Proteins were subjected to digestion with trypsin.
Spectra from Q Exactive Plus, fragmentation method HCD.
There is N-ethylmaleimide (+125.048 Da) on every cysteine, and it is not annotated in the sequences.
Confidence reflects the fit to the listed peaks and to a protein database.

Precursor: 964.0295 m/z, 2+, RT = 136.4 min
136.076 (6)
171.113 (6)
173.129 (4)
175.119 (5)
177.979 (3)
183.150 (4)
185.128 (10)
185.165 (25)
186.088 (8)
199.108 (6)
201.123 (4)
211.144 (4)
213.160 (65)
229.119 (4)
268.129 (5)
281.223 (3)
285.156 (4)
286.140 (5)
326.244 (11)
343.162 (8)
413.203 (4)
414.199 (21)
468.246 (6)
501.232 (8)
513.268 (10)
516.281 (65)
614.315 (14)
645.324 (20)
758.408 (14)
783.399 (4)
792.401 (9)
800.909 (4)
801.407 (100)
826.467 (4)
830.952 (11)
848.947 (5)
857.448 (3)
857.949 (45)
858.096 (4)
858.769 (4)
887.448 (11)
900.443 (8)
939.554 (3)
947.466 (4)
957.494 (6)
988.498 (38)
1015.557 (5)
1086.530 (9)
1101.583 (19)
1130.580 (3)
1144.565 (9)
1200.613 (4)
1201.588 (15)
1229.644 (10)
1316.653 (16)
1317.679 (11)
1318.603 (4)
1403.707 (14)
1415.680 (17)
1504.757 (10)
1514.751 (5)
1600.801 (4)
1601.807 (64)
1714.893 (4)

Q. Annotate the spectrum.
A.
y1	185.128
y4	516.281
y5	645.324
y6	758.408
y7	887.448
y8	988.498
y9	1101.583
y10	1229.644
y12	1403.707
y13	1504.757
y14	1601.807
y14^2	801.407
y15	1714.893
y15^2	857.949
b2	213.160
b3	326.244
b8	826.467
b9	939.554
y14-H2O^2	792.401
y15-H2O^2	848.947
a2	185.165
int(PT-CO)	171.113
int(LP-CO)	183.150
int(PT)	199.108
int(LP)	211.144
int(PTS-H2O)	268.129
int(PTS)	286.140
int(PTSSQ)	501.232
int(PTSSQI)	614.315

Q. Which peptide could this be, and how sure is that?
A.
1. LVLPTSSQITELEPSFR(+10.01) | 0.99

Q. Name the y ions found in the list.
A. y1, y4, y5, y6, y7, y8, y9, y10, y12, y13, y14 and y15.